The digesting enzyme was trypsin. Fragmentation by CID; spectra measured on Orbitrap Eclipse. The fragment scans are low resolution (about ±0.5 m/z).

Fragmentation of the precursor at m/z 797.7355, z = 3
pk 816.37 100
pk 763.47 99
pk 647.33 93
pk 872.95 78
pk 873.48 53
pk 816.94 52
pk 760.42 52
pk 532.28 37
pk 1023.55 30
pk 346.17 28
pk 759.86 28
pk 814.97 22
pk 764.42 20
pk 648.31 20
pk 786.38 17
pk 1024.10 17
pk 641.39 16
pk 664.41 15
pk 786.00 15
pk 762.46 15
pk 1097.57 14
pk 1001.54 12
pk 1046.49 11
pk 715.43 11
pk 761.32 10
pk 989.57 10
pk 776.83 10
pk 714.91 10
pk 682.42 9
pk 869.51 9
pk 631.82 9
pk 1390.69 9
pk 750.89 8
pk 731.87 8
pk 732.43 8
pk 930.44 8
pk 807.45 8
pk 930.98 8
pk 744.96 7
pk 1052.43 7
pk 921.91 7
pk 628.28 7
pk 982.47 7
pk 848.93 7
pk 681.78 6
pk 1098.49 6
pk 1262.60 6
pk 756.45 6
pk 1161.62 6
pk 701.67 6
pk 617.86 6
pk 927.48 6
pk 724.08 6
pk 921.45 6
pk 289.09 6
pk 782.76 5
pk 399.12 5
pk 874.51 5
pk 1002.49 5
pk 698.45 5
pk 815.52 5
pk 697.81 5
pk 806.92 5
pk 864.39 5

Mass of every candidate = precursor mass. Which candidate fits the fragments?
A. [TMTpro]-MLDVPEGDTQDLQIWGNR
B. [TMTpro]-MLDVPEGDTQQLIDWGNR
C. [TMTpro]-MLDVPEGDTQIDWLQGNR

B, that is, [TMTpro]-MLDVPEGDTQQLIDWGNR. Matched b and y fragment ions: 15 for A, 18 for B and 14 for C.

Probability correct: 99%
Marked peaks:
816.37: b12++
763.47: b4
647.33: y5
872.95: b13++
873.48: y7
760.42: y6
532.28: y4
1023.55: b15++
346.17: y3
759.86: b11++
814.97: y14++
764.42: b4 isotope
648.31: y5 isotope
664.41: b3
1001.54: y8
1046.49: b7
761.32: y6 isotope
989.57: b6
631.82: b9++
1390.69: b10
750.89: b11-H2O++
930.44: b14++
807.45: b12-H2O++
1262.60: b9
1161.62: b8
289.09: y2
874.51: y7 isotope
1002.49: y8 isotope